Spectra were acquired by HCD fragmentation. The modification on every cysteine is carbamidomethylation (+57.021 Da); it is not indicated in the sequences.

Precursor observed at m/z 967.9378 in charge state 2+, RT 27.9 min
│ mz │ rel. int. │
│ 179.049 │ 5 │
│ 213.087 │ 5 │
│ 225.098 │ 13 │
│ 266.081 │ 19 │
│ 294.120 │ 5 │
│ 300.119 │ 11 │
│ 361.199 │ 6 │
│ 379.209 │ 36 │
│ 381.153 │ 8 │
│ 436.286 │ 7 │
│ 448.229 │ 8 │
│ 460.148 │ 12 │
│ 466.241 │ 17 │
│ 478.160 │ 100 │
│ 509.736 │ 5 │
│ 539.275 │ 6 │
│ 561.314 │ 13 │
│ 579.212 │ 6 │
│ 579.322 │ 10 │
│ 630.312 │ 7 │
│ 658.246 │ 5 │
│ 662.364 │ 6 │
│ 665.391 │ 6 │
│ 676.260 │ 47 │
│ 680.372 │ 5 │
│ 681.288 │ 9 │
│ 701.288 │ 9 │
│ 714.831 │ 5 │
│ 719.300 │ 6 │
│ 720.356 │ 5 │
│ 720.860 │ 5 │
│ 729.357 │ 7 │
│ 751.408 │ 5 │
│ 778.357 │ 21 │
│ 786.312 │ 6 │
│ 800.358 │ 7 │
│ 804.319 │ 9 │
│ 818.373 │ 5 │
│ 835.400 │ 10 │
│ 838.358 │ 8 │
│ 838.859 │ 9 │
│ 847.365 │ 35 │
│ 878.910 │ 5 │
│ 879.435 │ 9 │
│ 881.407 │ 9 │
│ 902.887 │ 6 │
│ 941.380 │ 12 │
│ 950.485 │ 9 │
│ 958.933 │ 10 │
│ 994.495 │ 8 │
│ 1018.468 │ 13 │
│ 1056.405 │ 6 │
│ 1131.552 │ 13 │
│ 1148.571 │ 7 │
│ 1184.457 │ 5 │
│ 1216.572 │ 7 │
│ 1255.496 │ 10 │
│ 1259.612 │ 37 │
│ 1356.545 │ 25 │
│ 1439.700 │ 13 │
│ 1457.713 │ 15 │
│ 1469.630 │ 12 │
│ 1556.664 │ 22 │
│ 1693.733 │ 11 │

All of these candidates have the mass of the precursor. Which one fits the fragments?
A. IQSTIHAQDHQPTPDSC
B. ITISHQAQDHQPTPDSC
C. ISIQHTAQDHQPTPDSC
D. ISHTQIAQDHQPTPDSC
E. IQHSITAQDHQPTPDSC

IQHSITAQDHQPTPDSC, choice E. Number of matched b and y ions: 22 for A, 20 for B, 22 for C, 20 for D and 28 for E.

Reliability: 99%
What each peak is: 179.05 = y1 +C; 266.08 = y2 +S; 478.16 = y4 +PD; 579.21 = y5 +T; 676.26 = y6 +P; 804.32 = y7 +Q; 941.38 = y8 +H; 1056.41 = y9 +D; 1184.46 = y10 +Q; 1255.50 = y11 +A; 1356.55 = y12 +T; 1469.63 = y13 +I; 1556.66 = y14 +S; 1693.73 = y15 +H; 847.37 = y15^2+; 379.21 = b3 +IQH; 466.24 = b4 +S; 579.32 = b5 +I; 680.37 = b6 +T; 751.41 = b7 +A; 994.50 = b9 +QD; 1131.55 = b10 +H; 1259.61 = b11 +Q; 630.31 = b11^2+; 1457.71 = b13 +PT; 729.36 = b13^2+; 835.40 = b15^2+ +PD; 878.91 = b16^2+ +S; 460.15 = y4-H2O; 658.25 = y6-H2O; 786.31 = y7-H2O; 838.36 = y15-H2O^2+; 838.86 = y15-NH3^2+; 902.89 = y16-NH3^2+; 361.20 = b3-H2O; 448.23 = b4-H2O; 561.31 = b5-H2O; 662.36 = b6-H2O; 1439.70 = b13-H2O; 720.36 = b13-H2O^2+; 958.93 = parent-H2O^2+; 213.09 = internal-PD; 225.10 = internal-HS; 300.12 = internal-PDS; 381.15 = internal-QDH; 720.86 = b13-H2O^2+ M+1